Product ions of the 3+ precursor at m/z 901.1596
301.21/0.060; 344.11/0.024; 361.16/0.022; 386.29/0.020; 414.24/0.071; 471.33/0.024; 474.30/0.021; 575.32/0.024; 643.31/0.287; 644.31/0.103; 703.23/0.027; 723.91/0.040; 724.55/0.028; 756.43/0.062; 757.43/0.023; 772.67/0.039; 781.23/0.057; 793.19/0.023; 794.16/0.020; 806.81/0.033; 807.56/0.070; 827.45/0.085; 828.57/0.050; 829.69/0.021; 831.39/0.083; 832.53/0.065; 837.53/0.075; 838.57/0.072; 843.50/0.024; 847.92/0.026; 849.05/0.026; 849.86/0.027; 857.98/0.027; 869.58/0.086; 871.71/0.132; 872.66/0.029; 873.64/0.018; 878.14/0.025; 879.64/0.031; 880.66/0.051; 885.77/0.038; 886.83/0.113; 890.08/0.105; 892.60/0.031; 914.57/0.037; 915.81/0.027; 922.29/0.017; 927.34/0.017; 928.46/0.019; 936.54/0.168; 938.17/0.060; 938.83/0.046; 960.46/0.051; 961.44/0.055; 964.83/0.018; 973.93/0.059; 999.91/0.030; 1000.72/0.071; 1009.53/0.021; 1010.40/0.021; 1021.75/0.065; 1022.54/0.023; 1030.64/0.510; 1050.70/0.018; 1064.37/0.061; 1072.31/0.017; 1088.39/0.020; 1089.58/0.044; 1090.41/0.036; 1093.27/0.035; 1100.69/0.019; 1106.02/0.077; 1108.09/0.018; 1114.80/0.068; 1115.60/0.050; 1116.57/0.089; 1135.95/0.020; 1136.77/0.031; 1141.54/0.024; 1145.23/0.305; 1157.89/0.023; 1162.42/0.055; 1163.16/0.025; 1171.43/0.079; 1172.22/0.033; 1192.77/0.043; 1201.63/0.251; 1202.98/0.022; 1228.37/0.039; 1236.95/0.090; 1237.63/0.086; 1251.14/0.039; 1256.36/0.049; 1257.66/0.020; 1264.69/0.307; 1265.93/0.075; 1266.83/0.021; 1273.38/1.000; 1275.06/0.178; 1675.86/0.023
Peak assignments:
b1: 301.21
y2-17: 344.11
y2: 361.16
a2: 386.29
b2: 414.24
b3: 471.33
y3: 474.30
y4: 575.32
b5: 643.31
b5 iso1: 644.31
y5: 703.23
b6: 756.43
b6 iso1: 757.43
b7: 827.45
b7 iso1: 828.57
y6: 831.39
b13(2+): 871.71
b8: 914.57
y13(2+): 938.17
y7: 960.46
b9-18: 1009.53
y8: 1089.58
y8 iso1: 1090.41
b17(2+): 1114.80
y17(2+): 1116.57
b10: 1141.54
y19(2+): 1201.63
b11-18: 1237.63
Sequence: (tmt)-ALGGDLASINNK(tmt)EEQQTIWR
Assignment confidence: secure, 99%
Formula: C112[13C]8H195N31[15N]2O37; Explained intensity: 27%; Backbone bonds with an ion: 15 of 19; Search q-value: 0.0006; From protein: Macrophage mannose receptor 1 (MRC1, P22897); Species: Homo sapiens; Order taken from the database: G4-D5, I9-N10, N11-K12, W19-R20

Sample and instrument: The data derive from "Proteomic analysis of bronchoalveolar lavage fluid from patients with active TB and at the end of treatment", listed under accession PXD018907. Species: Homo sapiens. The sample: material: bronchoalveolar lavage fluid supernatant; mixed groups: active TB pretreatment and end of treatment in one TMT set; extract: albumin and IgG depleted, C18 StageTip fractionated peptides; fraction: fraction 6. The protein sample was treated with trypsin for digestion. Which instrument and fragmentation? Orbitrap Fusion Lumos and CID. Expect fragment mass errors of up to 0.5 m/z.